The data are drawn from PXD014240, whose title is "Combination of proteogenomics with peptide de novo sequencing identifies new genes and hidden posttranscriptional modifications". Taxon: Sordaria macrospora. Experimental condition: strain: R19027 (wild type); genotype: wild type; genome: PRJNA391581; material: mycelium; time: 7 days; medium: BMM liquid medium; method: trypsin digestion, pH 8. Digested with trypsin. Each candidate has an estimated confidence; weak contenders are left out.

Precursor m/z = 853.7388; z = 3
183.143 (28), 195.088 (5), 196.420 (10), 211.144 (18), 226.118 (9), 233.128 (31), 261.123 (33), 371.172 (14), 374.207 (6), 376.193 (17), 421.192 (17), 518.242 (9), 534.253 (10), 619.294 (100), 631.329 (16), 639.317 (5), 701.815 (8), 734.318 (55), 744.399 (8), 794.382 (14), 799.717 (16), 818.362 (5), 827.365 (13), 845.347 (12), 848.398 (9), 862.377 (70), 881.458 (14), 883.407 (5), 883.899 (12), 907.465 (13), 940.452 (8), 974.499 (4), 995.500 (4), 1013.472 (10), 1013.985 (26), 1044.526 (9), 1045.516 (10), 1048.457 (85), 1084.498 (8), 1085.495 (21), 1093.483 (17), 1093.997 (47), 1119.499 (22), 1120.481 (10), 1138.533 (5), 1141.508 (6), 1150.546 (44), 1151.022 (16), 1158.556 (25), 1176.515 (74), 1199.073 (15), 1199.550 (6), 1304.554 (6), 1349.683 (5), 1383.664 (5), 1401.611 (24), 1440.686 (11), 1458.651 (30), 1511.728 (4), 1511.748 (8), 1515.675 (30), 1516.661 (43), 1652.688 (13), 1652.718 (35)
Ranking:
#1 YPLC[Carbamidomethyl]FLIHGGPQGAWQDGWSNR	very high, 99%
Modifications: carbamidomethylation on C4; Calculated mass: 2558.1913 Da; Precursor mass error: +1.3 ppm; Cleavages seen: 16 of 21; Order taken from the database: Y1-P2, F5-L6, G18-W19, S20-R22
Annotation: HG internal at 195.088, PL internal at 211.144, PQ internal at 226.118, a2 at 233.128, b2 at 261.123, PLC[Carbamidomethyl] internal at 371.172, b3 at 374.207, y3 at 376.193, PLC[Carbamidomethyl]F internal at 518.242, y5 at 619.294, y6 at 734.318, b6 at 794.382, y15-NH3++ at 818.362, y7-NH3 at 845.347, y7 at 862.377, y16++ at 883.407, b7 at 907.465, y18++ at 1013.472, b8 at 1044.526, y8 at 1048.457, y19-H2O++ at 1084.498, y19++ at 1093.483, y9 at 1119.499, y20-NH3++ at 1141.508, b10 at 1158.556, y10 at 1176.515, y11 at 1304.554, b12 at 1383.664, y12 at 1401.611, b13 at 1440.686, y13 at 1458.651, b14 at 1511.748, y14 at 1515.675, y15 at 1652.718